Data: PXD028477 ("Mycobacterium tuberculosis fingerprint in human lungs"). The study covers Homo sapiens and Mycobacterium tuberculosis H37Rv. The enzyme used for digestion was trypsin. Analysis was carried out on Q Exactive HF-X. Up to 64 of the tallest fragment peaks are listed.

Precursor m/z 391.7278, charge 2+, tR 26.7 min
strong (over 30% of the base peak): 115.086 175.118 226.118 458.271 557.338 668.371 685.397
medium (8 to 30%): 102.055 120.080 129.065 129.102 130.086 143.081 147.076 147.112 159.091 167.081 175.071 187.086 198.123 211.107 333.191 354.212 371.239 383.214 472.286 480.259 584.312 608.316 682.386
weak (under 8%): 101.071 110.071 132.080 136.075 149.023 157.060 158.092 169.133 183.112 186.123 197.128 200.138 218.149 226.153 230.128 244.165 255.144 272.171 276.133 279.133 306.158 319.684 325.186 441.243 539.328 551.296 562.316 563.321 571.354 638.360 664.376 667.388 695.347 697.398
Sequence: PQVSPVR, almost certain, 99%
Modifications: none
Intensity explained: 49%
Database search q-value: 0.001
Protein's organism: Homo sapiens
Cleavage: one end was not made by the enzyme
Stretches of unproven order: P5-V6
Annotated peaks: y1 175.12, y3 371.24, y4 458.27, y5 557.34, y6 685.40, b2 226.12, b3 325.19, y1-NH3 158.09, y3-NH3 354.21, y4-NH3 441.24, y5-H2O 539.33, y6-H2O 667.39, y6-NH3 668.37, a2 198.12, precursor-NH3++ 383.21, int PV-CO 169.13, int PV 197.13, Imm-Q 101.07